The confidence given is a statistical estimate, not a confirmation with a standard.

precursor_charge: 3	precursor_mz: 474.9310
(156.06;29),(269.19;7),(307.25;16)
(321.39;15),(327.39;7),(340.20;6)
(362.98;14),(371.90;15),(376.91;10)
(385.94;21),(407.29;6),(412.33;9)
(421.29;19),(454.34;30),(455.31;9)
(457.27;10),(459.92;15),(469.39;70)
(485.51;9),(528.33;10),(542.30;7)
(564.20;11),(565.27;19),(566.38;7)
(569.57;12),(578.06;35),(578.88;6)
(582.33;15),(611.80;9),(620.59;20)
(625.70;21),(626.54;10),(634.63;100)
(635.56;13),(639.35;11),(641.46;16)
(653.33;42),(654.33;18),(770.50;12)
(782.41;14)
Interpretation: RKSPAFPGELAHL (very strong)
Formula: C65H103N19O17 | Monoisotopic mass: 1421.7779 Da | Precursor mass error: -4.7 ppm | Share of listed intensity explained: 25% | Species: Homo sapiens | Observed mass: 1421.771 Da | Residues whose order the peaks leave open: R1-P4, A5-P7, E9-L10, H12-L13
Matched peaks: 269.19: y2 +HL, 340.20: y3 +A, 582.33: y5 +EL, 639.35: y6 +G, 469.39: b4, 421.29: b8++, 542.30: b10++ +EL, 578.06: b11++ +A, 412.33: b8-H2O++

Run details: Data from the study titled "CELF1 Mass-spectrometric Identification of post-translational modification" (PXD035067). The biological material was derived from Homo sapiens. Recorded for this sample: strain: MCF-10A; material: cells, GFP-CELF1 immunoprecipitate gel band; genotype: overexpression of GFP-tagged wild-type CELF1; extract: chymotrypsin digest. Protein digestion was performed with chymotrypsin. MS/MS on Orbitrap Fusion Lumos, fragmentation by CID. Fragments were measured at unit resolution, so match them within 0.5 m/z.